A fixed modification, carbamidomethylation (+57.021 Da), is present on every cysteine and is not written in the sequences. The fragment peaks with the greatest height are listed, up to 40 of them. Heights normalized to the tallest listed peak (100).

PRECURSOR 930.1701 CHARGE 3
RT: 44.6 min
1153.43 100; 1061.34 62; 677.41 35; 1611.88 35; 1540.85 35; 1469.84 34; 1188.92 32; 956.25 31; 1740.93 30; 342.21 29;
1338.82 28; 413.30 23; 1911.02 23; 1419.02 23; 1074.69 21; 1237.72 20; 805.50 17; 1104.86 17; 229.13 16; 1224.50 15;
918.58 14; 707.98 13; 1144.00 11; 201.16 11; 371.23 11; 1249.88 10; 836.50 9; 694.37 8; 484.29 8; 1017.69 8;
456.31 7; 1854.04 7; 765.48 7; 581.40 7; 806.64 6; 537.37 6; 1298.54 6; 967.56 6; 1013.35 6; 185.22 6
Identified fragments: 677.41: y5+; 805.50: y6+; 918.58: y7+; 1017.69: y8+; 1074.69: y9+; 1237.72: y10+; 1338.82: y11+; 1469.84: y12+; 1540.85: y13+; 1611.88: y14+; 1740.93: y15+; 1854.04: y16+; 1911.02: y17+; 956.25: y17++; 1061.34: y19++; 707.98: y19+++; 1104.86: y20++; 1153.43: y21++; 1188.92: y22++; 1224.50: y23++; 229.13: b2+; 342.21: b3+; 413.30: b4+; 484.29: b5+; 581.40: b6+; 765.48: b8+; 1144.00: y21-H2O++; 201.16: a2+; 456.31: a5+
Top hit: DILAAPSPIGLEAAMTYGVLKPYLER, 99%
Modified residues: none; Formula: C128H206N30O37S; Theoretical neutral mass: 2787.4881 Da; Residues whose order the peaks leave open: D1-I2, P22-R26

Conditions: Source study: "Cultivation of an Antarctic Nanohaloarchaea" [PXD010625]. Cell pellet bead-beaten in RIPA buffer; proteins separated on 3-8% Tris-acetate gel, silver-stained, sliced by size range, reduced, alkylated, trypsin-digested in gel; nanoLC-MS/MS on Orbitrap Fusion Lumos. Experimental condition: run type: fraction series; organism: Candidatus Nanohaloarchaeum antarcticus with Halorubrum lacusprofundi (enrichment co-culture); material: cells (whole cell protein extract); extract: SDS-PAGE gel slice, in-gel trypsin digest; fraction: gel slice below 52 kDa. Cleaved with trypsin. These spectra were measured on Orbitrap Fusion Lumos. Fragments were measured at unit resolution, so match them within 0.5 m/z.